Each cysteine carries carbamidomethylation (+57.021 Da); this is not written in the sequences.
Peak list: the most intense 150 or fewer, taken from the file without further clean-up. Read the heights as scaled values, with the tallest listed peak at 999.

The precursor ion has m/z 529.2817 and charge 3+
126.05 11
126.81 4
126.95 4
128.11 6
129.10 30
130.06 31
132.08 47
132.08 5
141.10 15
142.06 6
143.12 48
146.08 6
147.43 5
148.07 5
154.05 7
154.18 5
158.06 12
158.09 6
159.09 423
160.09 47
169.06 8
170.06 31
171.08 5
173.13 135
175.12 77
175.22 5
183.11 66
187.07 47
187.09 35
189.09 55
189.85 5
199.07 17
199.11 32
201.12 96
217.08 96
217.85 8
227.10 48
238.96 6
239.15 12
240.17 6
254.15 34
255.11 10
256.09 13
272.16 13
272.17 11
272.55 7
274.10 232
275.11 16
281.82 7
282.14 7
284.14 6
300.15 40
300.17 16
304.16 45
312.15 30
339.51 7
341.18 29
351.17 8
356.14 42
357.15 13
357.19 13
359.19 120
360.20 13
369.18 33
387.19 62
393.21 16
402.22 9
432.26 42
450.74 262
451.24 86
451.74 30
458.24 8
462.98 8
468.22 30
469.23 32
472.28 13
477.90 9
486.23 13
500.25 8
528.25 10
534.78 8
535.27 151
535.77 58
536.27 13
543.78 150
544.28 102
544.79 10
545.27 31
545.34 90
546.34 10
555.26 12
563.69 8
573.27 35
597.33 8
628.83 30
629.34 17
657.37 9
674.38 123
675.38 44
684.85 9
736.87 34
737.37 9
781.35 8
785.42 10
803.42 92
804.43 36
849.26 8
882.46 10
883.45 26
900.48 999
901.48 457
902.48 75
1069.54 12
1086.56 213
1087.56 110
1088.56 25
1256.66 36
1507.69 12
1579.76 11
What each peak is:
y1+	175.12
y2+	304.16
y3+	432.26
y4+	545.34
y5+	674.38
y6+	803.42
y6++	402.22
y7+	900.48
y7++	450.74
y8+	1086.56
y8++	543.78
y10+	1256.66
y10++	628.83
y12++	736.87
b2+	201.12
b4+	387.19
y1-NH3+	158.09
y6-H2O+	785.42
y6-H2O++	393.21
y7-H2O+	882.46
y7-NH3+	883.45
y8-H2O++	534.78
y8-NH3++	535.27
b2-H2O+	183.11
b3-H2O+	312.15
b4-H2O+	369.18
a2+	173.13
a4+	359.19
internal EG-H2O	169.06
internal EG	187.07
internal SE-CO	189.09
internal SE-H2O	199.07
internal PE-CO	199.11
internal SE	217.08
internal PE	227.10
internal SEG-H2O	256.09
internal IW-CO	272.17
internal SEG	274.10
internal EGI-H2O	282.14
internal WP	284.14
internal EGI	300.15
internal IW	300.17
internal PEE	356.14
internal GIW	357.19
internal PEEI	469.23
internal EGIW	486.23
internal PEEIK	597.33
immonium W	159.09
immonium W 13C	160.09
internal SEG 13C	275.11
internal PEE 13C	357.15
a4+ 13C	360.20
y7++ 13C	451.24
y7++ 13C2	451.74
y8-NH3++ 13C	535.77
y8-NH3++ 13C2	536.27
y8++ 13C	544.28
y8++ 13C2	544.79
y4+ 13C	546.34
y10++ 13C	629.34
y5+ 13C	675.38
y12++ 13C	737.37
y6+ 13C	804.43
y7+ 13C	901.48
y7+ 13C2	902.48
y8+ 13C	1087.56
y8+ 13C2	1088.56
Shortlist:
- ISEGIWPEEIKER (confident)
Modified residues: none | Calculated monoisotopic mass: 1584.8148 Da | Cleavages seen: 12 of 12 | Protein match: Dolichyl-diphosphooligosaccharide--protein glycosyltransferase subunit STT3 (STT3, P39007) | Residues: 593-605 | Protein's organism: Saccharomyces cerevisiae | Neutral mass: 1584.823 Da | Residues the ladder does not order: none

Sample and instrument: This sample is of Saccharomyces cerevisiae origin. Conditions of this sample: strain: BY4742 derivative; material: purified oligosaccharyltransferase complex; genotype: OST3 complex only (ost6 deletion, OST3 overexpression, OST4-1D4 tag); extract: tryptic peptides, EndoH deglycosylated. Enzyme: trypsin. Data were collected with HCD fragmentation on Q Exactive.